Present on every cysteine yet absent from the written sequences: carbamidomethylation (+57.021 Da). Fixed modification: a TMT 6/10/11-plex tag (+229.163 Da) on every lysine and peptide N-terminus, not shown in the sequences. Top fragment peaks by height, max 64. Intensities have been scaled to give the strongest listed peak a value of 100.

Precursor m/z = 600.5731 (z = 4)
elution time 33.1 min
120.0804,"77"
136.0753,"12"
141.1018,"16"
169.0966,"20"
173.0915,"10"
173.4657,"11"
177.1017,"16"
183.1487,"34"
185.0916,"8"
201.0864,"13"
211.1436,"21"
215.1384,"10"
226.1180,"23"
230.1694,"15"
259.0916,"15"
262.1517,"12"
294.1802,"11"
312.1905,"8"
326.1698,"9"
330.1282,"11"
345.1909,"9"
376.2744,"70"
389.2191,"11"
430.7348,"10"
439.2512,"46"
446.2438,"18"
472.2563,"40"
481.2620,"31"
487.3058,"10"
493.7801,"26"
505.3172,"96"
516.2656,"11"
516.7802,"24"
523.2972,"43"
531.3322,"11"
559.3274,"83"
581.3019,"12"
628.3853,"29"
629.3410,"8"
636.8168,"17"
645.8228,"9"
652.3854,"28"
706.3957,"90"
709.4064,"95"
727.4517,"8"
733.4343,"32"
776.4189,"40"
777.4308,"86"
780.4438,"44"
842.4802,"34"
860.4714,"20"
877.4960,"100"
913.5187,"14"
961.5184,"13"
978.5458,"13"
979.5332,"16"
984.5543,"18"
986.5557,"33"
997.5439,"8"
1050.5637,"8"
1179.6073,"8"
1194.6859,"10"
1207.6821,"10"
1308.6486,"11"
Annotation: 120.0804 (imm(F)) | 141.1018 (internal-PA-CO) | 169.0966 (internal-PA) | 173.0915 (internal-AT) | 201.0864 (internal-AE) | 215.1384 (internal-LT) | 226.1180 (internal-PAG) | 230.1694 (intact tag) | 259.0916 (internal-EE) | 294.1802 (internal-LTP-H2O) | 312.1905 (internal-LTP) | 330.1282 (internal-AEE) | 376.2744 (y1+) | 430.7348 (y6-NH3++) | 439.2512 (y6++) | 446.2438 (b2+) | 481.2620 (y7-NH3++) | 487.3058 (y2-H2O+) | 505.3172 (y2+) | 531.3322 (a3+) | 559.3274 (b3+) | 652.3854 (y3+) | 706.3957 (b4+) | 709.4064 (y4+) | 777.4308 (b5+) | 780.4438 (y5+) | 860.4714 (b6-H2O+) | 877.4960 (y6+) | 961.5184 (b7-H2O+) | 978.5458 (y7+) | 979.5332 (b7+) | 1050.5637 (b8+) | 1179.6073 (b9+) | 1308.6486 (b10+)
Proposed peptide: ESIFATTAEELTPAGFEK (99%)
Modifications: only the fixed ones; Monoisotopic mass: 2398.2674 Da; Precursor mass error: -1.7 ppm; Bonds covered: 15 of 17; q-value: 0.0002; Protein: Twinfilin (CTHT_0021560, G0S3K3); Residues: 118-135; Organism: Chaetomium thermophilum; Neutral mass: 2398.263 Da
Looks chimeric with: LIGDVDAAPIPLTYPIPPGPR (4+, m/z 601.10): 523.2972 (y5+) | 628.3853 (b4+) | 727.4517 (b5+) | 733.4343 (y7+) | 842.4802 (b6+) | 913.5187 (b7+) | 984.5543 (b8+) | 997.5439 (y9+) | 1194.6859 (b10+) | 1207.6821 (y11+)

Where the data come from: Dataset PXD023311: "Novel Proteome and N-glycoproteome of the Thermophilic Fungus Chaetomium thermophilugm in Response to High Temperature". Derived from Thermochaetoides thermophila. Experimental condition: strain: CGMCC 3.17990; material: mycelium; medium: CCM medium; time: 3 days growth; temperature: 30, 50 and 55 °C mixed in one TMT set; fraction: 14. enzyme=trypsin. Run on Q Exactive Plus, fragmented with HCD.